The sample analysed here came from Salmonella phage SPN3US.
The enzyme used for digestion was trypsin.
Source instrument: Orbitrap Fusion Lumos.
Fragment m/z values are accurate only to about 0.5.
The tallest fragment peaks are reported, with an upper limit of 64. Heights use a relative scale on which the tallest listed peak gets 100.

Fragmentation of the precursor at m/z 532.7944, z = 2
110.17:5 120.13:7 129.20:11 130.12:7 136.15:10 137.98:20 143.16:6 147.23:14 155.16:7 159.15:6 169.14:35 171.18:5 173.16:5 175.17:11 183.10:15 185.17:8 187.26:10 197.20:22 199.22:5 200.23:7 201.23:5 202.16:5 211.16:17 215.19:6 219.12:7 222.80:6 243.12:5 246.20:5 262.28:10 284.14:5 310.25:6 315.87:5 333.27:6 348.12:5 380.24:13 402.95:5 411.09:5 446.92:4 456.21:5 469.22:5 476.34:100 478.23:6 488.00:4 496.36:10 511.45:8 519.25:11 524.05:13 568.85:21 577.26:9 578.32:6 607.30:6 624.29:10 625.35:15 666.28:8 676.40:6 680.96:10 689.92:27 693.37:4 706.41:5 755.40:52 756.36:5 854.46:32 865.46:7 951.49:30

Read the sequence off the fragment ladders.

In neutral form, the 2+ precursor at m/z 532.7944 has a mass of 1063.574 Da.

The y ions, taken from the C-terminus, build up from water plus a proton (19.018):
y1 147.23: +128.21 = K/Q
y2 246.20: +98.97 = V
y3 333.27: +87.07 = S
y4 496.36: +163.09 = Y
y5 624.29: +127.93 = K/Q
y6 755.40: +131.11 = M
y7 854.46: +99.06 = V
y8 951.49: +97.03 = P
Step from the last y ion to MH+: 113.09 = L/I

The b-ion series, read from the N-terminus, with a start of 1.007 (one proton):
b2 211.16: +210.15 = a gap that fits L/I + P (order open)
b3 310.25: +99.09 = V

Match: IPVMQYSVK, calculated mass 1063.574 Da. Note that the steps do not separate L from I or K from Q.

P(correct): 0.99
Explained peaks: y1-H2O at 129.20 | imm. Y at 136.15 | y1 at 147.23 | a2 at 183.10 | b2 at 211.16 | y2 at 246.20 | b3 at 310.25 | y3 at 333.27 | y8²⁺ at 476.34 | y4-H2O at 478.23 | y4 at 496.36 | p-H2O²⁺ at 524.05 | y5-NH3 at 607.30 | y5 at 624.29 | y6 at 755.40 | y6 isotope at 756.36 | y7 at 854.46 | y8 at 951.49